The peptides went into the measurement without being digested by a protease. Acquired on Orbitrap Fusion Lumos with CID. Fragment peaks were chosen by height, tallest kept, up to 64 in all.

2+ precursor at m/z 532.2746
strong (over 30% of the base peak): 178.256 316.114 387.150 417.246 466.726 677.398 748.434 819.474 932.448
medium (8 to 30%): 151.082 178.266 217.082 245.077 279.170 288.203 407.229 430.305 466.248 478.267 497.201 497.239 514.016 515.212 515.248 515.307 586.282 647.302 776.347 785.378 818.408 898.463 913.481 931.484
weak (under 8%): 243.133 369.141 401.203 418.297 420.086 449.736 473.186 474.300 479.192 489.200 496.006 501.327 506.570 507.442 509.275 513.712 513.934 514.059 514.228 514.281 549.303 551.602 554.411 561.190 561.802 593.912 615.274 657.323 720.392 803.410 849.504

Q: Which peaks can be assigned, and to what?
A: 279.170 is y2+ | 407.229 is y3+ | 478.267 is y4+ | 549.303 is y5+ | 217.082 is b2+ | 401.203 is b4+ | 515.248 is b5+ | 586.282 is b6+ | 657.323 is b7+ | 785.378 is b8+ | 898.463 is b9+ | 497.239 is b5-H2O+

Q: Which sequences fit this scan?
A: SEALNAAQIF, probability 0.99
Another precursor seems to contribute: DEAAFLERL [z=2] - 245.077 is b2+ | 288.203 is y2+ | 316.114 is b3+ | 387.150 is b4+ | 417.246 is y3+ | 647.302 is b6+ | 677.398 is y5+ | 748.434 is y6+ | 776.347 is b7+ | 819.474 is y7+ | 932.448 is b8+